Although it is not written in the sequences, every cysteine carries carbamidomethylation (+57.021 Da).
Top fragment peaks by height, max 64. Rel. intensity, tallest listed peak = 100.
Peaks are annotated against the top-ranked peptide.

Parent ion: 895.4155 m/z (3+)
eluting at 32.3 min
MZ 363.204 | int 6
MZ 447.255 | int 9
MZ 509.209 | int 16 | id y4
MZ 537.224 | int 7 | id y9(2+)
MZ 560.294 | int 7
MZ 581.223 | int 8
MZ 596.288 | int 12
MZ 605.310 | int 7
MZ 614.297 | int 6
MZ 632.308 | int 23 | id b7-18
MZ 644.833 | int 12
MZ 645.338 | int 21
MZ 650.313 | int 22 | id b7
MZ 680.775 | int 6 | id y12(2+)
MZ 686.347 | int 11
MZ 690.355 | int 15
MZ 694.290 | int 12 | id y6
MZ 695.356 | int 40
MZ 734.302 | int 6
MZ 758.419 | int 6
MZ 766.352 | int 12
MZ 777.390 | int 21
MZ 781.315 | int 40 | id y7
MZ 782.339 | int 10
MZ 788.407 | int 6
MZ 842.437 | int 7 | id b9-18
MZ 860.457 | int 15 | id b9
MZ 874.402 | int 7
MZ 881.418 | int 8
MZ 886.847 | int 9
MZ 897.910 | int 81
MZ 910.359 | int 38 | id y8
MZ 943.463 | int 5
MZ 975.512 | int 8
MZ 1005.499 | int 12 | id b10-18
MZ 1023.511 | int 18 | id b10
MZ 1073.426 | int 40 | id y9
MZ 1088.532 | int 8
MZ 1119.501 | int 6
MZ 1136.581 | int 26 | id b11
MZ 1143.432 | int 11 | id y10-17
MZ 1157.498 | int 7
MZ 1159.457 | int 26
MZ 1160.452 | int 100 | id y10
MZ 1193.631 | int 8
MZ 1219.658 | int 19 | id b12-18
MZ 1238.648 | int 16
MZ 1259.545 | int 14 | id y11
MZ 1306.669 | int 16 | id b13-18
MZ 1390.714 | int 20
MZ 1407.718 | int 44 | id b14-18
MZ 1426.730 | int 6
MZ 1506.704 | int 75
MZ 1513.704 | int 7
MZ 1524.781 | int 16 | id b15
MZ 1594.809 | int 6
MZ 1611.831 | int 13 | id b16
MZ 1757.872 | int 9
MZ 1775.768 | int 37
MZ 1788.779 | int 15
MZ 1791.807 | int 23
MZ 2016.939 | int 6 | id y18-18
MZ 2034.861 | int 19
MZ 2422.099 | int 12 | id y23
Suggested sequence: VYGAGTTPLYLTSTVSYESNAN(+0.98)SCK
Match confidence: 0.90
Runners-up: none
PTMs: deamidation on N22
Chemical formula: C116H178N28O43S
Share of listed intensity explained: 46%
Bonds covered: 13 of 24
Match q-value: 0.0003
Neutral mass: 2683.225 Da
Residues the ladder does not order: V1-Y2, G3-T7, P8-L9, T12-S13, N20-A21, N22-K25

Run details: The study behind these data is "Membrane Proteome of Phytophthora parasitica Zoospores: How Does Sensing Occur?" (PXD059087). The sample analysed here came from Phytophthora nicotianae. The sample: material: zoospore cell body membrane fraction; time: zoospore stage; medium: V8 liquid medium, then 2% water agar for 7 days, zoospores released in water; extract: membrane-enriched (Mem-PER), SDS-PAGE gel band in-gel tryptic digest. Proteins were proteolysed with trypsin. These spectra were measured on timsTOF Pro.